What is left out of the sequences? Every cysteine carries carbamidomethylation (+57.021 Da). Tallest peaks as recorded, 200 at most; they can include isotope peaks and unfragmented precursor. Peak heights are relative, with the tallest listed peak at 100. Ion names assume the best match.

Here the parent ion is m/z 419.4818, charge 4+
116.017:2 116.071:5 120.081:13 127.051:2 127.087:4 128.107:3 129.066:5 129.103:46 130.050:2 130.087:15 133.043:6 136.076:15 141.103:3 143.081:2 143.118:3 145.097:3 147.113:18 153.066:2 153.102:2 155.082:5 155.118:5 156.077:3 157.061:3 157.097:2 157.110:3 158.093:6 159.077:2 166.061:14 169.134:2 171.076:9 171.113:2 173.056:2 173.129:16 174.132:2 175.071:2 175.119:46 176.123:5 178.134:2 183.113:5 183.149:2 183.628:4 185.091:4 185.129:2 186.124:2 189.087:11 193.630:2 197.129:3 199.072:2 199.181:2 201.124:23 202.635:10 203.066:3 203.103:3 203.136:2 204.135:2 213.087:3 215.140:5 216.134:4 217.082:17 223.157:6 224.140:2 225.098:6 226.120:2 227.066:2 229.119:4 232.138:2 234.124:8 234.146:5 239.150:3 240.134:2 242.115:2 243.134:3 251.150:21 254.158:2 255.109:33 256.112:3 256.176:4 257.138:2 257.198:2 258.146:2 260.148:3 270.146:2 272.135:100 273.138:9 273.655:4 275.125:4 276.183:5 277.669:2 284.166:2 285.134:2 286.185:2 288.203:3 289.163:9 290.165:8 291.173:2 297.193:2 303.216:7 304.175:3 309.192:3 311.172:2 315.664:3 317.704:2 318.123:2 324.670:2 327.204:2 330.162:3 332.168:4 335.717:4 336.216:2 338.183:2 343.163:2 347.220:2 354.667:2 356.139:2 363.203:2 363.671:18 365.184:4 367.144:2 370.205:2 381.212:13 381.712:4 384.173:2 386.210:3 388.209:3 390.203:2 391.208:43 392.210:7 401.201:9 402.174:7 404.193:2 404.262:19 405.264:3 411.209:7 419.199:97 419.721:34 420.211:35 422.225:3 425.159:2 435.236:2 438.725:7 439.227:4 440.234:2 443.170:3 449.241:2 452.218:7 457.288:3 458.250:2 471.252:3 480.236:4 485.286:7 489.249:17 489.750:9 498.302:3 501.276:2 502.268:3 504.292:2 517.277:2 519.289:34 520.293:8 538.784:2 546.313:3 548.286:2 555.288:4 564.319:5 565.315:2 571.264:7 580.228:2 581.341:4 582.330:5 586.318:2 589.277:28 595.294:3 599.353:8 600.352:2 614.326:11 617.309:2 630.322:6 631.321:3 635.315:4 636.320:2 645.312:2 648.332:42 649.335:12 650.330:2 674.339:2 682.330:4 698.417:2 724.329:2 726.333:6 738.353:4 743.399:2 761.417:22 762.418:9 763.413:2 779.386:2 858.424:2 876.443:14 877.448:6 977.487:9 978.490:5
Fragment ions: y1 +R = 175.119, y2 +K = 303.216, y3 +T = 404.262, y3(2+) = 202.635, y4 +D = 519.289, y4(2+) = 260.148, y5 +E = 648.332, y5(2+) = 324.670, y6 +L = 761.417, y6(2+) = 381.212, y7 +D = 876.443, y7(2+) = 438.725, y8 +T = 977.487, y8(2+) = 489.249, y9(2+) +V = 538.784, b2 +KK = 257.198, b2(2+) = 129.103, b5 +GPS = 498.302, b6 +T = 599.353, b7 +V = 698.417, b11(3+) = 386.210, y1-18 = 157.110, y1-17 = 158.093, y2-17 = 286.185, y3-18(2+) = 193.630, y4-18 = 501.276, y5-18 = 630.322, y5-18(2+) = 315.664, y6-18 = 743.399, b3-17 = 297.193, b6-18 = 581.341, b6-17 = 582.330, b6-18(2+) = 291.173, b9-17(2+) = 449.241, internal-GPS = 242.115, internal-GPST = 343.163, y1 M+1 = 176.123, y3(2+) M+1 = 203.136, y6(2+) M+1 = 381.712, y3 M+1 = 405.264, y7(2+) M+1 = 439.227, y8(2+) M+1 = 489.750, y4 M+1 = 520.293, b6 M+1 = 600.352, y5-18 M+1 = 631.321, y5 M+1 = 649.335, y6 M+1 = 762.418, y7 M+1 = 877.448, y8 M+1 = 978.490
Proposed peptide: KKGPSTVTDLEDTKR (0.99)
Mods: none
Elemental formula: C70H123N21O26
Mass error: +2.0 ppm
Intensity explained: 30%
Bonds covered: 11 of 14
Protein match: AP-2 complex subunit alpha-2 (AP2A2, O94973)
Position in protein: 618-632
Protein's organism: Homo sapiens
Order not fixed by the main ion series: G3-S5

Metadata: Taxon: Homo sapiens. The peptides result from digestion with trypsin. Note that fragmentation was by HCD.